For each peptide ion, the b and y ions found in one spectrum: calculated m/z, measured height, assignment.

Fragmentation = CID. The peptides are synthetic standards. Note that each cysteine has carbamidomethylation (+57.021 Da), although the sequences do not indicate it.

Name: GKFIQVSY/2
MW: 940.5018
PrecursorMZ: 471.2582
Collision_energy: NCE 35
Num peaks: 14
182.081 55 y1+
186.124 2 b2+
223.642 10 b4++
269.113 81 y2+
333.192 10 b3+
337.205 5 b6++
368.182 16 y3+
380.721 37 b7++
446.276 10 b4+
496.240 6 y4+
574.335 29 b5+
609.324 6 y5+
673.403 100 b6+
760.435 84 b7+

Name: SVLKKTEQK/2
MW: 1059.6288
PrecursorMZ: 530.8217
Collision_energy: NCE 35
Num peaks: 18
187.108 21 b2+
275.171 25 y2+
300.192 11 b3+
317.182 2 y5++
381.229 12 y6++
393.740 2 b7++
404.214 7 y3+
437.771 100 y7++
457.769 22 b8++
487.306 22 y8++
505.262 31 y4+
556.382 14 b5+
633.357 63 y5+
657.429 6 b6+
761.452 46 y6+
786.472 57 b7+
874.536 32 y7+
914.531 31 b8+

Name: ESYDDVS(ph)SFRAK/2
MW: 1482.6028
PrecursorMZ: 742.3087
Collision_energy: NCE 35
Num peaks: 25
218.150 2 y2+
374.251 16 y3+
380.145 4 b3+
388.179 23 y6++
437.713 20 y7++
495.172 63 b4+
521.319 28 y4+
552.740 9 y9++
608.352 80 y5+
610.199 37 b5+
633.737 2 b10++
634.271 27 y10++
669.256 12 b11++
677.787 46 y11++
709.268 40 b6+
775.350 100 y6+
874.418 50 y7+
876.266 2 b7+
963.298 3 b8+
989.445 37 y8+
1104.472 8 y9+
1110.366 2 b9+
1266.467 5 b10+
1267.535 4 y10+
1337.505 6 b11+

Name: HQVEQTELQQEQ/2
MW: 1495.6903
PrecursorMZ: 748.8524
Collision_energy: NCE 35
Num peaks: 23
266.125 1 b2+
276.119 7 y2+
365.193 5 b3+
404.178 16 y3+
426.696 1 b7++
483.238 2 b8++
494.236 8 b4+
532.236 28 y4+
547.267 3 b9++
611.297 13 b10++
622.294 23 b5+
645.320 34 y5+
675.818 100 b11++
723.342 17 b6+
774.363 11 y6+
852.385 49 b7+
875.411 16 y7+
965.469 62 b8+
1003.469 9 y8+
1093.527 75 b9+
1132.512 8 y9+
1221.586 37 b10+
1350.628 32 b11+

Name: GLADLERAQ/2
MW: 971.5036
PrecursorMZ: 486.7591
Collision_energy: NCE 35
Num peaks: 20
147.076 9 y1+
171.113 23 b2+
218.114 17 y2+
242.150 17 b3+
308.674 3 y5++
357.177 25 b4+
366.188 3 y6++
374.215 49 y3+
378.206 2 b7++
401.706 40 y7++
413.725 7 b8++
458.248 7 y8++
470.261 65 b5+
503.257 100 y4+
599.304 24 b6+
616.341 41 y5+
731.368 58 y6+
755.405 33 b7+
802.405 56 y7+
826.442 48 b8+

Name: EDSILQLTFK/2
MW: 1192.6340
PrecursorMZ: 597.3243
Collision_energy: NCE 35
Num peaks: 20
245.077 4 b2+
294.181 33 y2+
332.109 4 b3+
375.231 2 y6++
395.229 46 y3+
431.773 3 y7++
445.193 9 b4+
475.289 6 y8++
508.313 65 y4+
532.803 3 y9++
558.277 14 b5+
636.372 68 y5+
686.336 8 b6+
749.456 100 y6+
799.420 9 b7+
862.540 8 y7+
900.467 14 b8+
949.572 17 y8+
1047.536 5 b9+
1064.599 2 y9+

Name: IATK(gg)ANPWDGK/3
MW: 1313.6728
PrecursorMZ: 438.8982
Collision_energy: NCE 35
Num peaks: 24
147.113 2 y1+
185.128 21 b2+
204.134 8 y2+
253.124 1 y4++
286.176 6 b3+
300.179 5 b5++
301.650 98 y5++
319.161 19 y3+
357.201 29 b6++
358.672 13 y6++
394.190 11 y7++
405.727 5 b7++
498.767 6 b8++
505.241 8 y4+
515.259 8 y8++
528.314 7 b4+
556.280 12 b9++
565.783 95 y9++
599.351 6 b5+
601.302 37 y10++
602.293 100 y5+
713.394 14 b6+
716.336 4 y6+
787.373 2 y7+

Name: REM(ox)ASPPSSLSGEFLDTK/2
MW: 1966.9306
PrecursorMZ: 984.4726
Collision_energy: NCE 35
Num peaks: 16
591.255 33 b5+
623.340 25 y5+
803.383 17 b15++
809.404 8 y7+
896.436 25 y8+
911.420 17 b17++
959.425 8 b9+
1009.520 8 y9+
1072.509 33 b10+
1159.541 8 b11+
1345.605 42 b13+
1377.690 58 y13+
1464.722 8 y14+
1492.674 17 b14+
1605.758 25 b15+
1720.785 100 b16+

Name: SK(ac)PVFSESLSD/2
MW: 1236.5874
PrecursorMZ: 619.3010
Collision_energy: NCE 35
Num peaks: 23
221.077 12 y2+
258.145 3 b2+
301.171 2 b5++
334.161 4 y3+
344.687 1 b6++
355.198 9 b3+
409.208 3 b7++
421.193 6 y4+
452.724 2 b8++
454.266 6 b4+
509.266 3 b9++
550.235 7 y5+
552.782 16 b10++
575.785 3 y10++
601.334 100 b5+
637.268 10 y6+
688.366 3 b6+
784.336 9 y7+
817.409 7 b7+
883.404 1 y8+
904.441 4 b8+
980.457 26 y9+
1017.525 12 b9+

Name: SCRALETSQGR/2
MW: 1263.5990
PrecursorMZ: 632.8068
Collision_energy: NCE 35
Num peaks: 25
232.140 4 y2+
248.070 10 b2+
360.199 5 y3+
395.706 4 y7++
404.171 25 b3+
409.695 2 b7++
431.225 1 y8++
447.231 19 y4+
453.211 2 b8++
475.208 8 b4+
509.275 22 y9++
517.240 1 b9++
545.751 2 b10++
548.279 100 y5+
588.292 27 b5+
589.291 14 y10++
677.321 41 y6+
717.335 82 b6+
790.405 41 y7+
818.383 17 b7+
861.442 82 y8+
905.415 12 b8+
1017.544 1 y9+
1033.473 18 b9+
1090.495 18 b10+

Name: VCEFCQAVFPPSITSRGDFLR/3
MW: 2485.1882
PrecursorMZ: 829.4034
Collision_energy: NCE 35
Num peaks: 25
260.106 2 b2+
389.149 4 b3+
435.271 4 y3+
476.254 3 y8++
532.796 2 y9++
536.217 3 b4+
607.320 2 y5+
624.838 3 y11++
673.365 100 y12++
696.248 3 b5+
746.899 68 y13++
763.421 2 y6+
796.433 41 y14++
850.453 2 y7+
895.344 6 b7+
895.981 25 y16++
951.501 1 y8+
968.956 1 b17++
975.996 30 y17++
994.412 14 b8+
1026.469 2 b18++
1049.531 23 y18++
1114.052 19 y19++
1141.480 18 b9+
1156.546 2 b20++

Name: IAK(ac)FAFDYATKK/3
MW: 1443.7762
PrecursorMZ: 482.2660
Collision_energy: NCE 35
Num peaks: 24
147.113 1 y1+
185.128 6 b2+
305.682 12 y5++
355.234 11 b3+
363.195 5 y6++
376.255 5 y3+
436.729 6 y7++
447.293 9 y4+
472.248 14 y8++
499.753 1 b8++
502.302 1 b4+
535.271 1 b9++
545.782 34 y9++
573.340 9 b5+
585.795 6 b10++
610.356 8 y5+
630.835 100 y10++
649.843 1 b11++
666.353 58 y11++
720.408 3 b6+
725.383 5 y6+
835.435 7 b7+
872.451 3 y7+
943.488 1 y8+